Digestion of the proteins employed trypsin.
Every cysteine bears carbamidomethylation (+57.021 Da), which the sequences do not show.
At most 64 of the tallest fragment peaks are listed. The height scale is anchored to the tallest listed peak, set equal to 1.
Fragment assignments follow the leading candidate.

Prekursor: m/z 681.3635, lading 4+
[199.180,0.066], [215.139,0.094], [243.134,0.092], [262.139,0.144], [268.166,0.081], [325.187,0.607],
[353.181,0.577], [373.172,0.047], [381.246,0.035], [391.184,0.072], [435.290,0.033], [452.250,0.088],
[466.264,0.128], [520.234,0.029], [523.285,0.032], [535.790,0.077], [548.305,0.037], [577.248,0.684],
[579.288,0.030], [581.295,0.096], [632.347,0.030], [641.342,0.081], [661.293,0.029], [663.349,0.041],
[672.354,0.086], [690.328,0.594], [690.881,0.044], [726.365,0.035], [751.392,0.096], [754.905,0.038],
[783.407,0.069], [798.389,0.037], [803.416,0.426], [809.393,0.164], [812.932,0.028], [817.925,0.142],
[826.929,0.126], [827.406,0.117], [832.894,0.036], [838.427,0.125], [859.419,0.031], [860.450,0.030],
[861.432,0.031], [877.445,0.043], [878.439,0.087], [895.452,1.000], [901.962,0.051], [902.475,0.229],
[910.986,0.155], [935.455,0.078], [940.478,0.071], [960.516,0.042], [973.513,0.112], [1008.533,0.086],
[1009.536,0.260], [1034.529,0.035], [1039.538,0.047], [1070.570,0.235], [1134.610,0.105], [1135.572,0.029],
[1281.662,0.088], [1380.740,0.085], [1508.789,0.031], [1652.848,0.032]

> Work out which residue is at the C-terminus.
K (lysine).

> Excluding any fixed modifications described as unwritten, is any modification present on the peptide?
None.

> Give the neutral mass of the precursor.
The neutral mass is 2721.425 Da, from (m/z − 1.00728) × 4.

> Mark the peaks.
262.139 y2, 391.184 y3, 520.234 y4, 577.248 y5, 690.328 y6, 803.416 y7, 902.475 y8, 973.513 y9, 1070.570 y10, 535.790 y10^2, 859.419 y16^2, 243.134 b2, 1134.610 b10, 1281.662 b11, 641.342 b11^2, 1380.740 b12, 690.881 b12^2, 1508.789 b13, 754.905 b13^2, 783.407 b14^2, 1652.848 b15, 826.929 b15^2, 910.986 b17^2, 960.516 b18^2, 373.172 y3-H2O, 632.347 b11-H2O^2, 817.925 b15-H2O^2, 901.962 b17-H2O^2, 1008.533 b19-NH3^2, 215.139 a2, 268.166 PAV internal, 381.246 PAVL internal

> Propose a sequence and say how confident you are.
ELLGHKVDLEFVQGSPAVLLGEEDK, probability 99%
Further peaks fit a co-eluting peptide: VIHDNFTIVEGLM[Oxidation]TTVHSYTATQK, charge 4, m/z 681.09; its peaks: 548.305 y5, 579.288 b5, 827.406 b7, 935.455 y8, 1034.529 y9, 1135.572 y10